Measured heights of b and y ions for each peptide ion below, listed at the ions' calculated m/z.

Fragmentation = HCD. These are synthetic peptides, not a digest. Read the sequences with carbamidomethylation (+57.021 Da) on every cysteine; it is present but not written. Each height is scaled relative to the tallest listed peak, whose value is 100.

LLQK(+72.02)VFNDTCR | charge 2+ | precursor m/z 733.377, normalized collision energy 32
175.119,100 [y1] 227.175,75 [b2] 355.234,74 [b3] 401.247,1 [b6++] 555.350,41 [b4] 566.306,10 [b9++]
654.419,13 [b5] 801.487,4 [b6] 911.404,1 [y7] 915.530,1 [b7]

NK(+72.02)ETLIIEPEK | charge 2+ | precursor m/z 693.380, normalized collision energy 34
147.113,19 [y1] 315.166,59 [b2] 373.208,100 [y3] 444.209,18 [b3] 502.251,28 [y4] 545.257,7 [b4]
615.335,22 [y5] 728.419,27 [y6] 841.503,15 [y7] 942.551,29 [y8] 1071.593,48 [y9]

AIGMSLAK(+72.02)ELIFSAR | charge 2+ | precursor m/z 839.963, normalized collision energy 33
175.119,63 [y1] 185.128,29 [b2] 242.150,81 [b3] 246.156,9 [y2] 333.188,31 [y3] 373.190,10 [b4]
460.222,13 [b5] 480.257,48 [y4] 593.341,36 [y5] 706.425,36 [y6] 835.467,63 [y7] 1035.583,80 [y8]
1106.620,100 [y9] 1219.704,39 [y10] 1306.737,75 [y11] 1437.777,8 [y12] 1494.798,43 [y13]

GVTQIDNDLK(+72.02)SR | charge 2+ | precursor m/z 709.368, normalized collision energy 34
157.097,18 [b2] 175.119,25 [y1] 258.145,10 [b3] 262.151,17 [y2] 386.203,5 [b4] 462.267,14 [y3]
499.287,3 [b5] 575.351,24 [y4] 690.378,12 [y5] 804.421,31 [y6] 919.448,100 [y7] 1032.532,72 [y8]
1160.591,13 [y9] 1261.638,11 [y10]

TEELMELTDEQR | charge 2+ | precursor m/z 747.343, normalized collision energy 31
175.119,100 [y1] 231.098,34 [b2] 303.178,6 [y2] 360.140,29 [b3] 432.220,9 [y3] 473.224,12 [b4]
547.247,12 [y4] 604.265,6 [b5] 648.295,20 [y5] 733.307,3 [b6] 761.379,22 [y6] 846.391,1 [b7]
890.421,32 [y7] 947.439,1 [b8] 1021.462,36 [y8] 1134.546,5 [y9] 1263.589,9 [y10]

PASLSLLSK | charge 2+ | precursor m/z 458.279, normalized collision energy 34
147.113,100 [y1] 169.097,52 [b2] 234.145,57 [y2] 256.129,29 [b3] 347.229,36 [y3] 456.245,12 [b5]
460.313,13 [y4] 547.345,23 [y5] 660.429,7 [y6] 747.461,57 [y7] 818.498,63 [y8]

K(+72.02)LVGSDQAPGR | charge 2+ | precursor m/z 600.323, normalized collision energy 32
175.119,8 [y1] 232.140,3 [y2] 314.207,41 [b2] 329.193,28 [y3] 400.230,6 [y4] 413.276,23 [b3]
443.723,1 [y9++] 470.297,1 [b4] 528.289,16 [y5] 643.316,9 [y6] 672.356,2 [b6] 730.348,9 [y7]
787.369,65 [y8] 886.438,100 [y9] 968.505,1 [b9] 999.522,13 [y10]

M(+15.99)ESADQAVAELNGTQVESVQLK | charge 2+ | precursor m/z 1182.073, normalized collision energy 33
147.113,15 [y1] 260.197,14 [y2] 277.085,58 [b2] 364.117,24 [b3] 388.255,31 [y3] 487.324,18 [y4]
550.181,41 [b5] 574.356,54 [y5] 703.398,52 [y6] 749.277,41 [b7] 802.467,20 [y7] 848.345,20 [b8]
930.525,19 [y8] 1031.573,17 [y9] 1088.595,55 [y10] 1202.638,84 [y11] 1315.722,55 [y12] 1444.764,63 [y13]
1515.801,100 [y14] 1614.870,43 [y15] 1685.907,22 [y16]

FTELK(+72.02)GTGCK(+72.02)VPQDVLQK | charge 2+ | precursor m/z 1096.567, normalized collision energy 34
147.113,16 [y1] 249.123,13 [b2] 275.171,9 [y2] 378.166,16 [b3] 388.255,21 [y3] 487.324,7 [y4]
491.250,7 [b4] 602.351,8 [y5] 827.462,100 [y7] 926.531,8 [y8] 1590.783,8 [b13]

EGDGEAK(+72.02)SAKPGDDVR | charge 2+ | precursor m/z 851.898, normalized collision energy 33
175.119,13 [y1] 187.071,7 [b2] 274.187,98 [y2] 302.098,6 [b3] 359.120,3 [b4] 389.214,16 [y3]
472.743,1 [y9++] 488.162,6 [b5] 504.241,1 [y4] 559.199,5 [b6] 561.263,5 [y5] 572.801,6 [y10++]
608.320,10 [y11++] 658.315,100 [y6] 672.841,2 [y12++] 701.352,14 [y13++] 758.866,3 [y14++] 759.316,5 [b7]
786.410,22 [y7] 846.348,3 [b8] 857.448,25 [y8] 917.385,3 [b9] 944.480,59 [y9] 1045.480,3 [b10]
1142.532,1 [b11] 1144.596,23 [y10] 1199.554,1 [b12] 1215.633,19 [y11] 1314.581,3 [b13] 1344.675,2 [y12]
1401.697,1 [y13] 1429.608,14 [b14] 1516.724,1 [y14] 1528.676,1 [b15]